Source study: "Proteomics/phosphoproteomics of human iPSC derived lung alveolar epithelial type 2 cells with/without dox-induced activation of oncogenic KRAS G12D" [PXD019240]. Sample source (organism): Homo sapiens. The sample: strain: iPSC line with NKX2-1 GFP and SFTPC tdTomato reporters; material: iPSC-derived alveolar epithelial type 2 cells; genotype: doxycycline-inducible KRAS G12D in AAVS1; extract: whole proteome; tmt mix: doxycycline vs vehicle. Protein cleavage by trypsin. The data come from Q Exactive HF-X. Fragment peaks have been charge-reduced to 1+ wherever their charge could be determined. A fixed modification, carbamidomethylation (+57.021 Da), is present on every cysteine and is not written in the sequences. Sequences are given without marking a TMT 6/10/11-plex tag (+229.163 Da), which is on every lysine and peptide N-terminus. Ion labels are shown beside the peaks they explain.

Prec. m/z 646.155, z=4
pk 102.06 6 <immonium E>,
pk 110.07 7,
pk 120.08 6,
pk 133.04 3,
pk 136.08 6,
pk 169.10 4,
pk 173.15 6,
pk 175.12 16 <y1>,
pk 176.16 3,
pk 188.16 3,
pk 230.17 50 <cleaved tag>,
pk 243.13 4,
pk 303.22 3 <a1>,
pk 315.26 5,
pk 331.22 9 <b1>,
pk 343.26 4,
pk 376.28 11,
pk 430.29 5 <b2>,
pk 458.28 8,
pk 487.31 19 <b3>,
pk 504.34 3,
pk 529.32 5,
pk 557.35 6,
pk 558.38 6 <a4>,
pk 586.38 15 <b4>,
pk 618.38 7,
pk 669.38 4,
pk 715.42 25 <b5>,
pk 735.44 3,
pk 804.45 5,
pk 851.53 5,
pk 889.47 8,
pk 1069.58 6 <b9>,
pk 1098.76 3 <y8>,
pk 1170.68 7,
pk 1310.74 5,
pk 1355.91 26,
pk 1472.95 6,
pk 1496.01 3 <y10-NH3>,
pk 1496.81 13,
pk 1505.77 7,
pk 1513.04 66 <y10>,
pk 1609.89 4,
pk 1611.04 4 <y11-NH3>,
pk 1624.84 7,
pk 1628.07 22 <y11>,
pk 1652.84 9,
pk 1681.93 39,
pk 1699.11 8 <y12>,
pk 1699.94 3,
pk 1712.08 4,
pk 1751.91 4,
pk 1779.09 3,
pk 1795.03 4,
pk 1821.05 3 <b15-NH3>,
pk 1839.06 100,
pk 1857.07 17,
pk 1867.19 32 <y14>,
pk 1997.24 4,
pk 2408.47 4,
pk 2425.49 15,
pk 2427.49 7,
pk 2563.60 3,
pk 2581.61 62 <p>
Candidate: TVGVEPAADGKGVVVVIKR, probability 99%
Theoretical neutral mass: 2580.5935 Da
Intensity explained: 47%
Backbone bonds with an ion: 10 of 18
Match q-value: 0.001
Taxon: Homo sapiens
Neutral mass: 2580.591 Da
Residues the ladder does not order: P6-A7, G10-K11, G12-K18